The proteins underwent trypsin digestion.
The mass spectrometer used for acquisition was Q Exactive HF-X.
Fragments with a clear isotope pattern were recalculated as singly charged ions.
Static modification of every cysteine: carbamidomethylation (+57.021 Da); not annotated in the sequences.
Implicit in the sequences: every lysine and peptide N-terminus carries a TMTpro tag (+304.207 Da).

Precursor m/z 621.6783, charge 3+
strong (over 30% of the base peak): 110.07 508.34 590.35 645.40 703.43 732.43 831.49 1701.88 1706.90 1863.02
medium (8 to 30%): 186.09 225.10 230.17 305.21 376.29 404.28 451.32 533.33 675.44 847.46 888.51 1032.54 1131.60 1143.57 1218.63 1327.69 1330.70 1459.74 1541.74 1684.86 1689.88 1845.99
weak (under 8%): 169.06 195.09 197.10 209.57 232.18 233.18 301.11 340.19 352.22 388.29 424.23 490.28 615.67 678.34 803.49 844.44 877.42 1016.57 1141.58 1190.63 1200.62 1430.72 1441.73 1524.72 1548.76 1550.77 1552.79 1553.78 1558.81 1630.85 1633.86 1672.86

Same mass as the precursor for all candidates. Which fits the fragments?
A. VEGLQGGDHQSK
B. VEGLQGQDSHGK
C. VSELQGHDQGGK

The answer is B. Matched b and y ions by option: 10 for A, 19 for B and 5 for C.

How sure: confident
Fragment matches:
y2	508.34
p	1863.02
y3	645.40
b4	703.43
imm. H	110.07
b3	590.35
b5	831.49
y4	732.43
b1	404.28
y7	1032.54
b8	1131.60
b2	533.33
y1	451.32
y5	847.46
a4	675.44
b9	1218.63
y8-NH3	1143.57
b6	888.51
y10	1330.70
cleaved tag	305.21
int(SH)	225.10
a1	376.29
y11	1459.74
int(QG)	186.09
b7	1016.57
p-H2O+++	615.67
y5++	424.23
y11-H2O	1441.73
int(SH-CO)	197.10
int(GQD)	301.11
a9	1190.63
b10++	678.34
a5	803.49
b9-H2O	1200.62
int(HG)	195.09